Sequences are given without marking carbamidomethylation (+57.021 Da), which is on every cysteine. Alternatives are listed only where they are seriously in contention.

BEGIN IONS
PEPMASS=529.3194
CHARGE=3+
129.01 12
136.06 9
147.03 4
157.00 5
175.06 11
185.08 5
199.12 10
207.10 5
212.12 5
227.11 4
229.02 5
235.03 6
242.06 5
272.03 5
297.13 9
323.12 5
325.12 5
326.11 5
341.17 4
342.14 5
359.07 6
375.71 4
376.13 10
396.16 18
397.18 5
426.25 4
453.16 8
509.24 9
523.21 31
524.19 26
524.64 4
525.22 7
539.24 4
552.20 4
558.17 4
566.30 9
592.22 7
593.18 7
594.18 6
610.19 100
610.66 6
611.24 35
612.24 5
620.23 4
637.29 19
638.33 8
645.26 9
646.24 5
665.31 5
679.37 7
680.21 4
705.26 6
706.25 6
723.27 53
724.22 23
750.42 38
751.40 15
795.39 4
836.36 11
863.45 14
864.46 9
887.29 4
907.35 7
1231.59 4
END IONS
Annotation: y1-H2O 157.00, y1 175.06, a2 199.12, b2 227.11, y2-NH3 272.03, y3-NH3 359.07, b8++ 375.71, y3 376.13, b5 509.24, y4 523.21, y10++ 539.24, b6 566.30, y5-H2O 592.22, y5 610.19, b7 679.37, b7 iso1 680.21, y6-H2O 705.26, y6 723.27, y6 iso1 724.22, b8 750.42, b8 iso1 751.40, y7 836.36, b9 863.45, b9 iso1 864.46, y8 907.35, y12 1231.59
Call: ILKPGGIAIISFSNR
Assignment confidence: almost certain, 99%
Modifications: none | Calculated mass: 1584.9352 Da | Cleavages seen: 11 of 14 | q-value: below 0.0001 | Residues whose order the peaks leave open: P4-G5, S13-N14

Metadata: The sample originates from Trichodesmium erythraeum IMS101. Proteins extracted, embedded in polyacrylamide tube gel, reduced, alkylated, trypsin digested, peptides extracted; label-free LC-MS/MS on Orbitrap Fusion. The sample: strain: IMS101. Digest: trypsin. Run on Orbitrap Fusion. Low-resolution MS/MS; allow 0.5 m/z on fragment masses.